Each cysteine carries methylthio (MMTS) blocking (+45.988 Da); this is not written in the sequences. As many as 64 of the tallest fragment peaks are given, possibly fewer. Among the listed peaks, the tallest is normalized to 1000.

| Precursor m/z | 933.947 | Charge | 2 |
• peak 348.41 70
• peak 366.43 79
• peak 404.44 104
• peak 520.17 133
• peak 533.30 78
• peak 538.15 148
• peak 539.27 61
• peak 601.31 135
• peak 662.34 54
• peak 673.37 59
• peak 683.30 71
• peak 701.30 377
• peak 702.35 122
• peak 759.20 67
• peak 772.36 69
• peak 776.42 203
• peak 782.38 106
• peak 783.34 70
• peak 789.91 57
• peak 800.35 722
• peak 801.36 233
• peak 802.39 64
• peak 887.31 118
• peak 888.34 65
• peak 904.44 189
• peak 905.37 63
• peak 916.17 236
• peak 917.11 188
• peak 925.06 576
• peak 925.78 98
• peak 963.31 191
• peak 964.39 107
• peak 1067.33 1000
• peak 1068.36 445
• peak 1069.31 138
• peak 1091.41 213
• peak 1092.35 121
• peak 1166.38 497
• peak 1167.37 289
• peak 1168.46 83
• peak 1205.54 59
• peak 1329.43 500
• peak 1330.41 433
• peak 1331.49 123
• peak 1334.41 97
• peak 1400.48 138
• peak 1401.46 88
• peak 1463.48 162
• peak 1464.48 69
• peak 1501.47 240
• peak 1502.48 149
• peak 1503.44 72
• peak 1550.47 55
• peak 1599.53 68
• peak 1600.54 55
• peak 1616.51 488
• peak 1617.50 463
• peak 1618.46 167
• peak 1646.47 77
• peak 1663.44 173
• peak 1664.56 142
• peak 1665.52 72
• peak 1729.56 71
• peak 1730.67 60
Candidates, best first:
* HLDTAYVYQNEESIGK (prob. 99%)
Chemical formula: C82H123N21O29 | Matched intensity: 86% | Bond coverage: 14 of 15 | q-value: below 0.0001 | Taxon: Bemisia tabaci | Order not fixed by the main ion series: G15-K16
Peak assignments:
| m/z | ion |
|---|---|
| 520.17 | b5-18 |
| 533.30 | y5 |
| 538.15 | b5 |
| 539.27 | b5 isotope |
| 662.34 | y6 |
| 673.37 | a6 |
| 683.30 | b6-18 |
| 701.30 | b6 |
| 702.35 | b6 isotope |
| 759.20 | y7-17 |
| 772.36 | a7 |
| 776.42 | y7 |
| 782.38 | b7-18 |
| 800.35 | b7 |
| 801.36 | b7 isotope |
| 887.31 | y8-17 |
| 888.34 | y8-17 isotope |
| 904.44 | y8 |
| 905.37 | y8 isotope |
| 925.06 | prec-18^2 |
| 925.78 | prec-17^2 |
| 963.31 | b8 |
| 964.39 | b8 isotope |
| 1067.33 | y9 |
| 1068.36 | y9 isotope |
| 1091.41 | b9 |
| 1092.35 | b9 isotope |
| 1166.38 | y10 |
| 1167.37 | y10 isotope |
| 1205.54 | b10 |
| 1329.43 | y11 |
| 1330.41 | y11 isotope |
| 1334.41 | b11 |
| 1400.48 | y12 |
| 1401.46 | y12 isotope |
| 1463.48 | b12 |
| 1464.48 | b12 isotope |
| 1501.47 | y13 |
| 1502.48 | y13 isotope |
| 1550.47 | b13 |
| 1599.53 | y14-17 |
| 1600.54 | y14-17 isotope |
| 1616.51 | y14 |
| 1617.50 | y14 isotope |
| 1646.47 | b14-17 |
| 1663.44 | b14 |
| 1664.56 | b14 isotope |
| 1729.56 | y15 |
| 1730.67 | y15 isotope |

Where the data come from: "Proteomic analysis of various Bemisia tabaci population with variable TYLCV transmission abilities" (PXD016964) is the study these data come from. Sample organism: Bemisia tabaci. Experimental condition: material: whole adult insects; medium: cotton seedlings. Proteins were cut into peptides with trypsin. Mass spectrometer used: LTQ Orbitrap Velos. Fragment masses are of low resolution, good to about 0.5 m/z.